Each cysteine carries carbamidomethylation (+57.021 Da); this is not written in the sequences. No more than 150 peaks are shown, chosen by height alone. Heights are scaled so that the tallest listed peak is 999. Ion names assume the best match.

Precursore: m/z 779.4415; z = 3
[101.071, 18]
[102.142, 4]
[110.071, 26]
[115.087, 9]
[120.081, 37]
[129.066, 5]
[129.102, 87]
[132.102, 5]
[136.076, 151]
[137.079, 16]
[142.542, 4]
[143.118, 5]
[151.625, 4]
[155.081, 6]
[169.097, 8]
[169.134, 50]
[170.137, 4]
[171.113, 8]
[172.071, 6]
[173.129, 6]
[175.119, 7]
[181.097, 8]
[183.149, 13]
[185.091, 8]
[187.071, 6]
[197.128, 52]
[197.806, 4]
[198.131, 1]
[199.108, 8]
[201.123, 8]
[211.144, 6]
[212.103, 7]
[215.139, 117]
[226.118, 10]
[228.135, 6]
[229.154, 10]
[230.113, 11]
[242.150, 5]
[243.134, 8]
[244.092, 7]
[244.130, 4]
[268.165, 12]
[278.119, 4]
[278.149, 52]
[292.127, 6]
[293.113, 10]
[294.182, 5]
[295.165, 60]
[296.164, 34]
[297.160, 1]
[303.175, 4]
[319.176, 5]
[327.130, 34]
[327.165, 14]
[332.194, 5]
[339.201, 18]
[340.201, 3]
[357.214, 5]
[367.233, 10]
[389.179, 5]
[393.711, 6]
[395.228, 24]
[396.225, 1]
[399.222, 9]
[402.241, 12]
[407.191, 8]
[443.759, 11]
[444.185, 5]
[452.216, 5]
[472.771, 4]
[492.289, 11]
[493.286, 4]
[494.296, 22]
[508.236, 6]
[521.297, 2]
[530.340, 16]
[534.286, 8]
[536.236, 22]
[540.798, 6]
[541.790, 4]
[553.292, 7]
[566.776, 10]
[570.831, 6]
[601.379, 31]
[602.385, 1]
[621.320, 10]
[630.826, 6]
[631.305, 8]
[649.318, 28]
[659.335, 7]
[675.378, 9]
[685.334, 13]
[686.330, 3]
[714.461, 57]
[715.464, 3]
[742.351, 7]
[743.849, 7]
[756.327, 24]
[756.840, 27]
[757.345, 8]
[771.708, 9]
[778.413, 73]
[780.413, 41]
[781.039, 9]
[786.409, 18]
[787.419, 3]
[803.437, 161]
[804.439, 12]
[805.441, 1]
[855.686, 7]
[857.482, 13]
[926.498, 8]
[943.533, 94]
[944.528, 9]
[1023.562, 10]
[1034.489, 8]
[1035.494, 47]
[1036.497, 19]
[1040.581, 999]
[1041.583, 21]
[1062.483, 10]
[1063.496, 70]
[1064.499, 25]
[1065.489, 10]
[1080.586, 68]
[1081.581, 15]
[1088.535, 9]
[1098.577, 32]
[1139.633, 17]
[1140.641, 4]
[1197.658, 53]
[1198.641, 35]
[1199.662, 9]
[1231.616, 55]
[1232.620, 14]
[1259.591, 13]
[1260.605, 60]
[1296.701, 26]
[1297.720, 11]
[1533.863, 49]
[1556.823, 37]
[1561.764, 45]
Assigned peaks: y1 +R = 175.119 | y2 +Q = 303.175 | y3 +V = 402.241 | y4 +K = 530.340 | y5 +A = 601.379 | y6 +L = 714.461 | y8 2+ +GD = 443.759 | y9 +G = 943.533 | y10 +P = 1040.581 | y11 +V = 1139.633 | y15 = 1533.863 | b6 = 675.378 | b7 +Q = 803.437 | b10 +PPT = 1098.577 | b11 +V = 1197.658 | b12 +V = 1296.701 | y9-NH3 = 926.498 | y10-NH3 = 1023.562 | b2-NH3 = 211.144 | b3-NH3 = 268.165 | b7-NH3 = 786.409 | b7-NH3 2+ = 393.711 | b10-H2O = 1080.586 | b10-H2O 2+ = 540.798 | int(GI-CO) = 143.118 | int(PG) = 155.081 | int(VP-CO) = 169.134 | int(GI) = 171.113 | int(TV-CO) = 173.129 | int(PT-H2O) = 181.097 | int(VP) = 197.128 | int(PT) = 199.108 | int(TV) = 201.123 | int(PGG) = 212.103 | int(QP) = 226.118 | int(IN) = 228.135 | int(YQ) = 292.127 | int(PGGD) = 327.130 | int(YQP) = 389.179 | int(PPTV) = 395.228 | int(PPTVV) = 494.296 | immonium Q = 101.071 | immonium Y = 136.076 | immonium Y iso1 = 137.079 | int(VP-CO) iso1 = 170.137 | int(VP) iso1 = 198.131 | y5 iso1 = 602.385 | y6 iso1 = 715.464 | b7-NH3 iso1 = 787.419 | b7 iso1 = 804.439 | b7 iso2 = 805.441 | y10 iso1 = 1041.583 | b10-H2O iso1 = 1081.581 | y11 iso1 = 1140.641
Suggested sequence: KVGINYQPPTVVPGGDLAKVQR
Assignment confidence: 90%
Elemental formula: C105H174N30O30 | Monoisotopic mass: 2335.3012 Da | Mass error: +0.6 ppm | Cleavages seen: 13 of 21 | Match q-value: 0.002 | Measured neutral mass: 2335.303 Da

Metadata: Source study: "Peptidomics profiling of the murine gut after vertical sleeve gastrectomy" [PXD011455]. Source organism: Mus musculus. Sample conditions: extract: 80% acetonitrile supernatant, HLB solid phase extraction, reduced and alkylated peptides. No digest: the peptides were measured without adding a protease. The mass spectrometer used for acquisition was Q Exactive.